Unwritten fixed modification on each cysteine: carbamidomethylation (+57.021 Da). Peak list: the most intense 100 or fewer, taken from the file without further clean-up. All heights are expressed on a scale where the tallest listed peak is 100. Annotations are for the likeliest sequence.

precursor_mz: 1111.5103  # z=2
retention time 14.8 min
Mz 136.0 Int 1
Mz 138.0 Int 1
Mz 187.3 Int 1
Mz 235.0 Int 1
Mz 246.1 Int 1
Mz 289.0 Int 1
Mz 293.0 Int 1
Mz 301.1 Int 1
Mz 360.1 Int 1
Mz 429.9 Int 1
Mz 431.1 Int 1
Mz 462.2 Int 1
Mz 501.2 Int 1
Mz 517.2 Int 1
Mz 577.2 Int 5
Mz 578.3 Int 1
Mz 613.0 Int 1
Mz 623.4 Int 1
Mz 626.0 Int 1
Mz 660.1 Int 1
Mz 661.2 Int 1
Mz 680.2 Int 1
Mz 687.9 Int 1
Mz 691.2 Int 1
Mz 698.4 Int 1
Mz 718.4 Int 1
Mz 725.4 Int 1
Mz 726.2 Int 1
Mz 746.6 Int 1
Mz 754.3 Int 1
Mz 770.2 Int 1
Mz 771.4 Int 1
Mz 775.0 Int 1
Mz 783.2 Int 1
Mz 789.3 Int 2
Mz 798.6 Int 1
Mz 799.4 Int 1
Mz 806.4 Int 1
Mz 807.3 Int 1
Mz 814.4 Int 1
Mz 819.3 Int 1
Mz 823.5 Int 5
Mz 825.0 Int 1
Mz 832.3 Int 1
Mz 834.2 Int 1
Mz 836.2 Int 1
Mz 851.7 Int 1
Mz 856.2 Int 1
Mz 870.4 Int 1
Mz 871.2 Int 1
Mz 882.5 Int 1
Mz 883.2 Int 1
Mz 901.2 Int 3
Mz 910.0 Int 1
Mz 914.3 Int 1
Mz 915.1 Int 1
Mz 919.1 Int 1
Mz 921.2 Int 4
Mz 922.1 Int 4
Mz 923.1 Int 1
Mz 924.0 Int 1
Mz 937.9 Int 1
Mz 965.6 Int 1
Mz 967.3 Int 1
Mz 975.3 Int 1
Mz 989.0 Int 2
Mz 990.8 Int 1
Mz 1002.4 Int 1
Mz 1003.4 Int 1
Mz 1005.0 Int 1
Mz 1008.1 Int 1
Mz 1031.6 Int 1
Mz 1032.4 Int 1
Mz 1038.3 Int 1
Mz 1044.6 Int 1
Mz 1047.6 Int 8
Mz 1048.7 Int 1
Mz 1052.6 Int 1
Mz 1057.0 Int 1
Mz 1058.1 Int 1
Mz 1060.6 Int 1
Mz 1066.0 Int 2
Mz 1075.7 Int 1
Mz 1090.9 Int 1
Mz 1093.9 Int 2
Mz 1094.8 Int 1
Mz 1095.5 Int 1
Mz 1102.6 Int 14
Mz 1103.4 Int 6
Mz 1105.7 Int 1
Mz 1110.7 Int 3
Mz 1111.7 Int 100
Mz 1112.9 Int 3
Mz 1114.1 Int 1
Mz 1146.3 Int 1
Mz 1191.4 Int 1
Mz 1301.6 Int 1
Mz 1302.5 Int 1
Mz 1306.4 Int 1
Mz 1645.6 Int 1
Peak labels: 1102.6 p-H2O++, 823.5 b13++, 577.2 y5+, 921.2 b7+, 901.2 y15++, 989.0 b16++, 1301.6 y11+, 1031.6 y9+, 771.4 y7-H2O+, 806.4 b6+, 578.3 y5+ isotope, 246.1 y2+, 691.2 b5+, 1032.4 y9+ isotope, 1645.6 b13+, 517.2 b4-H2O+, 293.0 b2+, 1302.5 y11+ isotope, 360.1 y3+
Peptide: YEELRDDNRLEPDGCNVK (99%)
Modified residues: only the fixed ones
Chemical formula: C91H144N28O35S
Matched intensity: 19%
Protein match: Large ribosomal subunit protein uL16 (RpL10, O61231)
Position in protein: 181-198
Order not shown by the fragments: Y1-E2, L4-R5, N8-R9, L10-D13, G14-C15, V17-K18

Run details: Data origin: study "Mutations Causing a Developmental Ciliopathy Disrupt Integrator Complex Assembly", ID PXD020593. The study's record names Drosophila melanogaster and Homo sapiens. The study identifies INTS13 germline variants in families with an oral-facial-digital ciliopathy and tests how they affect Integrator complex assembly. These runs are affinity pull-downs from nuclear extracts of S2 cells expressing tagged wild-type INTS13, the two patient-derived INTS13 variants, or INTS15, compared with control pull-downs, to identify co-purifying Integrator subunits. Recorded for this sample: strain: S2. The peptides result from digestion with trypsin. The peptides were measured on Orbitrap Fusion. MS2 resolution: low (0.5 m/z tolerance).